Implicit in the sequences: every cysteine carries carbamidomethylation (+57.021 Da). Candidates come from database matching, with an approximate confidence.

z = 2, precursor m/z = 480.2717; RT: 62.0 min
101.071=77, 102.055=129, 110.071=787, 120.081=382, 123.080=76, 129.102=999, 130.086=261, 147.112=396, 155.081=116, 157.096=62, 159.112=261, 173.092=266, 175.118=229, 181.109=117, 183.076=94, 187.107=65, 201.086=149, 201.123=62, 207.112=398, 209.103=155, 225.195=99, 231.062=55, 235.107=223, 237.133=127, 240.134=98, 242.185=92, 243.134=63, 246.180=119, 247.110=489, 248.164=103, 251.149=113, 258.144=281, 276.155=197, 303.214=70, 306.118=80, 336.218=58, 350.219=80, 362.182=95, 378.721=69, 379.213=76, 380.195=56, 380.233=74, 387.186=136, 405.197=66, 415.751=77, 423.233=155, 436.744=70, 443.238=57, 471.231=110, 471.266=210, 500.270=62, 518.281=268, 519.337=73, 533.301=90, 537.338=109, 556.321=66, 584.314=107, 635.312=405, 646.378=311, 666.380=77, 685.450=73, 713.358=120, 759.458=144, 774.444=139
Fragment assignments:
147.112: y(1)+ +K
276.155: y(2)+ +E
405.197: y(3)+ +E
518.281: y(4)+ +L
646.378: y(5)+ +K
759.458: y(6)+ +L
380.233: y(6)++
415.751: y(7)++ +A
201.086: b(2)+ +EA
129.102: y(1)-H2O+
130.086: y(1)-NH3+
258.144: y(2)-H2O+
387.186: y(3)-H2O+
500.270: y(4)-H2O+
183.076: b(2)-H2O+
537.338: b(5)-H2O+
666.380: b(6)-H2O+
102.055: a(1)+
173.092: a(2)+
471.266: p-H2O++
Candidate peptides:
  EALKLEEK - highly likely
Mods: none | Molecular formula: C42H74N10O15 | Theoretical neutral mass: 958.5335 Da | Precursor error: -4.9 ppm | Bonds covered: 7 of 7 | Neutral mass: 958.529 Da

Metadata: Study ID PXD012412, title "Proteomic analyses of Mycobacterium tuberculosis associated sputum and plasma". Species listed for the study: Mycobacterium tuberculosis and Homo sapiens. Experimental condition: material: blood plasma; extract: FASP tryptic digest. Digestion of the proteins employed trypsin. Acquisition details: instrument Q Exactive, fragmentation HCD.